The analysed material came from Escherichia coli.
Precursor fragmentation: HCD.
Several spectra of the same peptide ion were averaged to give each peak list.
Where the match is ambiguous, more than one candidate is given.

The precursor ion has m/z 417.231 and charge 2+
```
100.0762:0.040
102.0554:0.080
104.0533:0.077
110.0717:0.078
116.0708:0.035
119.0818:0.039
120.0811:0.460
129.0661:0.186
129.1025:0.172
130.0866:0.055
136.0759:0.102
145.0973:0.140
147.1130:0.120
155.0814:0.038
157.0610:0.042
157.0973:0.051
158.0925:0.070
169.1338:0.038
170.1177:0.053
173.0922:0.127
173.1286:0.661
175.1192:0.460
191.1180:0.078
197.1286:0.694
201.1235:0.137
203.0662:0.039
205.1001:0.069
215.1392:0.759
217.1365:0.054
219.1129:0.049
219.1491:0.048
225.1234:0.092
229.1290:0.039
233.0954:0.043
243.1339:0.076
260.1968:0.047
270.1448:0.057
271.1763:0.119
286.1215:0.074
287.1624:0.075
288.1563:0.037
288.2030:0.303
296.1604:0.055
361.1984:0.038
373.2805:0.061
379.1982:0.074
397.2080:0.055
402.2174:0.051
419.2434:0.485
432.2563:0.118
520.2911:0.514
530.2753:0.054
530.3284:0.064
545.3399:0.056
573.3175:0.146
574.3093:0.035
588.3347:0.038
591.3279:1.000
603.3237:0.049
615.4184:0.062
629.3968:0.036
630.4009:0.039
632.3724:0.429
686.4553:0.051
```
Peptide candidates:
1. EIATMIR - confident, 99%
Molecular formula: C35H64N10O11S
Explained intensity: 50%
Annotation: a1 102.0554, M immonium 104.0533, AT-CO internal 145.0973, AT-H2O internal 155.0814, y1-NH3 158.0925, AT internal 173.0922, y1 175.1192, TM-CO internal 205.1001, a2 215.1392, b2-H2O 225.1234, TM internal 233.0954, b2 243.1339, y2-NH3 271.1763, y5-H2O(2+) 287.1624, y2 288.2030, b4-H2O 397.2080, y3-NH3 402.2174, y3 419.2434, y4 520.2911, y5-H2O 573.3175, y5 591.3279